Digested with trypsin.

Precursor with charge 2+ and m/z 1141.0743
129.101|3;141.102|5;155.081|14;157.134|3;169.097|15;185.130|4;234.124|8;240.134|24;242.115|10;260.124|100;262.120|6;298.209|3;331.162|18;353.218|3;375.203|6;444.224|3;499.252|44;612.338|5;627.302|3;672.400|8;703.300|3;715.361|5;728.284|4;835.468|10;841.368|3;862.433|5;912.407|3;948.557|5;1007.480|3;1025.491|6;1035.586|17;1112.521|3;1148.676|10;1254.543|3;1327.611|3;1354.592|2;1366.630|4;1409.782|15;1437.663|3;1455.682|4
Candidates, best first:
  AIISGSADFYSNTGALTLPAAPGS (0.99)
Formula: C101H157N25O35 | Calculated monoisotopic mass: 2280.1274 Da | Precursor mass error: +2.9 ppm | Intensity explained: 72% | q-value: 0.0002 | Order taken from the database: A1-I2, S4-D8, N12-T13, G14-A15, L16-T17, P19-A20, P22-S24
Peaks accounted for:
y3: 260.124
y6: 499.252
internal PAA: 240.134
y4: 331.162
internal PA: 169.097
internal PG: 155.081
y3-H2O: 242.115
b10: 1025.491
b8: 715.361
b9: 862.433
y7: 612.338
internal PA-CO: 141.102
b2: 185.130
b15: 1455.682
b14-H2O: 1366.630
b11: 1112.521
b3: 298.209
b13: 1327.611
b15-H2O: 1437.663
internal LPAA: 353.218
a2: 157.134
b10-H2O: 1007.480